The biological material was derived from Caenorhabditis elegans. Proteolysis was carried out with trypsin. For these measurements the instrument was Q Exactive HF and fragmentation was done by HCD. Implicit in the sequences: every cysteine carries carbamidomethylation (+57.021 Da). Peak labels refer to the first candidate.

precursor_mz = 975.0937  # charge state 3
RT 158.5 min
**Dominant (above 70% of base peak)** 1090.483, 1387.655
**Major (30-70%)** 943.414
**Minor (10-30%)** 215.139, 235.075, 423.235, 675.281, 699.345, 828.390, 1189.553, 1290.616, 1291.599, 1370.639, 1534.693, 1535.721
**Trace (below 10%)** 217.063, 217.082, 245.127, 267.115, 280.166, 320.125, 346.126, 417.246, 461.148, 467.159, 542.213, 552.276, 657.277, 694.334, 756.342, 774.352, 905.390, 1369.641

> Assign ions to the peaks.
423.235 → y3 +TFR
552.276 → y4 +E
699.345 → y5 +F
828.390 → y6 +E
943.414 → y7 +D
1090.483 → y8 +F
1189.553 → y9 +V
1387.655 → y11 +PT
694.334 → y11^2+
215.139 → b2 +TL
675.281 → b6
774.352 → b7 +V
905.390 → b8 +M
1369.641 → y11-18
1370.639 → y11-17
657.277 → b6-18
756.342 → b7-18
217.063 → int SM[Oxidation]-18
217.082 → int SE
235.075 → int SM[Oxidation]
245.127 → int FP
346.126 → int SEE
461.148 → int SEED

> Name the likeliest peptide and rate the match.
TLSEEDVMSYSM[Oxidation]FPTVFDEFETFR
Chance of being right: 90%
Competing matches: TLSEEDVM[Oxidation]SYSMFPTVFDEFETFR (prob. 10%)
The fragments leave the site open.

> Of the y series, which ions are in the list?
y3, y4, y5, y6, y7, y8, y9 and y11.

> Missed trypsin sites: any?
No.

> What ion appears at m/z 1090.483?
m/z: 1090.483 | Ion: y8 | Description: the last 8 residues (FDEFETFR), charge 1+

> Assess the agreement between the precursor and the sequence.
The theoretical m/z is 975.0945, which gives an error of -0.8 ppm.